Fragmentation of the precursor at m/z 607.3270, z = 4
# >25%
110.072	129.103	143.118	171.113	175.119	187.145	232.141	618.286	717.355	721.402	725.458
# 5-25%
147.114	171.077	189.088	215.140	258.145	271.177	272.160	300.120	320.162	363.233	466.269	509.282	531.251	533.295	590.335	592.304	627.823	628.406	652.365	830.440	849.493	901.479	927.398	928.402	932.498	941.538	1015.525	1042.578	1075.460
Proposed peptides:
1. TLKPGVRPVDPNHNALVSPSDGR (0.90)
Modifications: none | Elemental formula: C104H172N34O33 | Theoretical neutral mass: 2425.2826 Da | Share of listed intensity explained: 39% | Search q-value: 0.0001 | Taxon: Neurospora crassa | Measured neutral mass: 2425.279 Da | Residues the ladder does not order: T1-L2, K3-H13, P19-D21
Assignments:
  110.072 H immonium
  187.145 a2
  175.119 y1
  232.141 y2
  717.355 y7
  618.286 y6
  830.440 y8
  901.479 y9
  531.251 y5
  300.120 internal PSD
  509.282 b14+++
  215.140 b2
  1015.525 y10

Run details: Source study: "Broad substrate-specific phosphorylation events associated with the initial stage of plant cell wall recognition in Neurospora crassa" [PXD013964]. Sample species: Neurospora crassa. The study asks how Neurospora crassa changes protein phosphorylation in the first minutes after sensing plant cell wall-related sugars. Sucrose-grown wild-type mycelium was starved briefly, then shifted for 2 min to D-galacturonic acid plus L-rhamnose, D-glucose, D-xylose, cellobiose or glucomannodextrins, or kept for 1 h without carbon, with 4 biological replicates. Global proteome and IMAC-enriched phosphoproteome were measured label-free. Recorded for this sample: strain: FGSC 2489; genotype: wild type; medium: Vogel's salts, pre-grown on 2% sucrose; treatment: D-xylose; dose: 2 mM; time: 2 minute. Protease used: trypsin. Mass spectrometer used: Q Exactive.